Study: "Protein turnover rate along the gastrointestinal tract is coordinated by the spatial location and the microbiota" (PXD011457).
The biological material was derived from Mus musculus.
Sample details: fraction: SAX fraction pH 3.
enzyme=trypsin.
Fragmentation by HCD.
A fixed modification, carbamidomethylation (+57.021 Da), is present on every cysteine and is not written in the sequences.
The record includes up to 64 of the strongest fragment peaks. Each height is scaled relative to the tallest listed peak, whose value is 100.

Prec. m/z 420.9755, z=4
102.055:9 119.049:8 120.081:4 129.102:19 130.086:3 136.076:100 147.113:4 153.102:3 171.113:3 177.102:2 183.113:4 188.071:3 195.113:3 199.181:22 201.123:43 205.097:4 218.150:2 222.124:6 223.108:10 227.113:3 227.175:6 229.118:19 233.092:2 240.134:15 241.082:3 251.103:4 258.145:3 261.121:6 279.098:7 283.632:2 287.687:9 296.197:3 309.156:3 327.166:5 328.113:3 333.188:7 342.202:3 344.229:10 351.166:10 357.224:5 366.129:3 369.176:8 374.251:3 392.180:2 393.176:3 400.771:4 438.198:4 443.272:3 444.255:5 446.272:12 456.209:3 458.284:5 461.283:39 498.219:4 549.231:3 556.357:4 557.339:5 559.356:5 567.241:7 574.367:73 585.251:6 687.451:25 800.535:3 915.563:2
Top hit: EKEESYDLILSRAK, probability 99%
Mods: none
Error: -0.1 ppm
Matched intensity: 80%
Bond coverage: 9 of 13
Protein: Glutathione S-transferase A4 (Gsta4, P24472)
Organism: Mus musculus
Precursor neutral mass: 1679.873 Da
Order not shown by the fragments: E1-K2, E3-Y6
Assignments:
a1	102.055
y1-H2O	129.102
y1-NH3	130.086
Y immonium	136.076
y1	147.113
int LI-CO	199.181
y2-NH3	201.123
y2	218.150
int SY-CO	223.108
int LI	227.175
int DL	229.118
int SY-H2O	233.092
b2-H2O	240.134
int SY	251.103
b2	258.145
int YD	279.098
y5²⁺	287.687
int DLI	342.202
y6²⁺	344.229
y3-NH3	357.224
int SYD	366.129
b3-H2O	369.176
y3	374.251
int YDL	392.180
y7²⁺	400.771
y4-H2O	443.272
y4-NH3	444.255
y8²⁺	458.284
y4	461.283
b4-H2O	498.219
y5-H2O	556.357
y5-NH3	557.339
y5	574.367
b5-H2O	585.251
y6	687.451
y7	800.535
y8	915.563